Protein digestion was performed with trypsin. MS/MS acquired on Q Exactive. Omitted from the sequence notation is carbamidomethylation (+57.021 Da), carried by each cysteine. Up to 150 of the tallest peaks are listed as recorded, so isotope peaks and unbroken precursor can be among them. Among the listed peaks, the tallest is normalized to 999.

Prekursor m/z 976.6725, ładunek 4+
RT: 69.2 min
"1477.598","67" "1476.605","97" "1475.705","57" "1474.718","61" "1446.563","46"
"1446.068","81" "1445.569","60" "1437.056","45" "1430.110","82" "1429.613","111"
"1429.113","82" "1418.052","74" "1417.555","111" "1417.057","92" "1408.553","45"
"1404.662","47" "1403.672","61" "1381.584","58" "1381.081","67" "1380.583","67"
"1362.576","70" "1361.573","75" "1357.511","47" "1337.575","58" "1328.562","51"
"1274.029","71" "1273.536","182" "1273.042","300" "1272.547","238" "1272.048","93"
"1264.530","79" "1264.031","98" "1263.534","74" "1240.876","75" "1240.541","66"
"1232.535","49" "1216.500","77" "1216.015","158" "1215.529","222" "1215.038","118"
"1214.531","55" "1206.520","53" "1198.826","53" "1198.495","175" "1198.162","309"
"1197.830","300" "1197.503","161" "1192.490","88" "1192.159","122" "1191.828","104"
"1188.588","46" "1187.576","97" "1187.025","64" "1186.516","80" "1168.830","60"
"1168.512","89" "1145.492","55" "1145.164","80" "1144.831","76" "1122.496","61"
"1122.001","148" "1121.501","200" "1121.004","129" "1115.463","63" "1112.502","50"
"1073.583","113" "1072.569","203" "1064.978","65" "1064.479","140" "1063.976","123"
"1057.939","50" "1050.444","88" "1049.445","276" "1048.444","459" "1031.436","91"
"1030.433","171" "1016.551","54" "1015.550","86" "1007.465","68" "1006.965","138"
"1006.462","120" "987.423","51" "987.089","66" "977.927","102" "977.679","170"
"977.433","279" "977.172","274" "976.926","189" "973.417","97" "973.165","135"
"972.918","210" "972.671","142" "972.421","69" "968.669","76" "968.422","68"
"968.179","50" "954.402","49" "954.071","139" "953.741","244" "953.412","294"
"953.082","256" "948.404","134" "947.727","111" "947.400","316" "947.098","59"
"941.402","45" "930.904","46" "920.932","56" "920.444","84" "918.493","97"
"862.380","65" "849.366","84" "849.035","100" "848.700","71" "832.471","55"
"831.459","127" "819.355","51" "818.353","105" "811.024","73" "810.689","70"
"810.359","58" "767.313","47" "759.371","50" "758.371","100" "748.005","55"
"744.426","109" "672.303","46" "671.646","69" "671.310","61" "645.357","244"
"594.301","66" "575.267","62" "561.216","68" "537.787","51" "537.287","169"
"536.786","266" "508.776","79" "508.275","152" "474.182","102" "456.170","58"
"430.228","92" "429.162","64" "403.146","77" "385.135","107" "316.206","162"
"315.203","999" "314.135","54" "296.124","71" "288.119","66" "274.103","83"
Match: DASEASKEETPSENGMNN[+0.9840]GDHEVASEDGPSSVSKDPAK
Confidence in the match: 0.90
Modified residues: deamidation on N18
Theoretical neutral mass: 3902.6508 Da
Explained intensity: 55%
Bond coverage: 27 of 37
Observed mass: 3902.661 Da
Order not fixed by the main ion series: A2-S3, K7-E8, P11-S12, G19-D20, H21-V23, S25-E26, S33-K34, P36-K38
Peak identities: {"274.103": "b3", "288.119": "internal ASE", "296.124": "internal PSE-H2O", "314.135": "internal PSE", "315.203": "y3", "316.206": "y3 isotope", "385.135": "b4-H2O", "403.146": "b4", "430.228": "y4", "456.170": "b5-H2O", "474.182": "b5", "508.275": "y10++", "508.776": "y10++ isotope", "536.786": "y11++", "537.287": "y11++ isotope", "537.787": "y11++ 2nd isotope", "561.216": "b6", "594.301": "y12++", "645.357": "y6", "671.310": "y20+++", "671.646": "y20+++ isotope", "744.426": "y7", "810.359": "y24+++", "810.689": "y24+++ isotope", "811.024": "y24+++ 2nd isotope", "818.353": "b8", "819.355": "b8 isotope", "831.459": "y8", "918.493": "y9", "920.444": "y18++", "947.400": "b9", "948.404": "b9 isotope", "972.421": "precursor-NH3++++", "972.671": "precursor-NH3++++ isotope", "972.918": "precursor-NH3++++ 2nd isotope", "973.165": "precursor-NH3++++ 3rd isotope", "1006.462": "y20++", "1006.965": "y20++ isotope", "1007.465": "y20++ 2nd isotope", "1015.550": "y10", "1016.551": "y10 isotope", "1030.433": "b10-H2O", "1031.436": "b10-H2O isotope", "1048.444": "b10", "1049.445": "b10 isotope", "1050.444": "b10 2nd isotope", "1063.976": "y21++", "1064.479": "y21++ isotope", "1064.978": "y21++ 2nd isotope", "1072.569": "y11", "1112.502": "y22-NH3++", "1121.004": "y22++", "1121.501": "y22++ isotope", "1122.001": "y22++ 2nd isotope", "1122.496": "y22++ 3rd isotope", "1186.516": "y23++", "1187.025": "y23++ isotope", "1187.576": "y12", "1188.588": "y12 isotope", "1206.520": "y24-NH3++", "1214.531": "b12-H2O", "1215.038": "y24++", "1232.535": "b12", "1263.534": "y37+++", "1272.048": "y25++", "1272.547": "y25++ isotope", "1273.042": "y25++ 2nd isotope", "1273.536": "y25++ 3rd isotope", "1361.573": "b13", "1362.576": "b13 isotope", "1403.672": "y14", "1474.718": "y15"}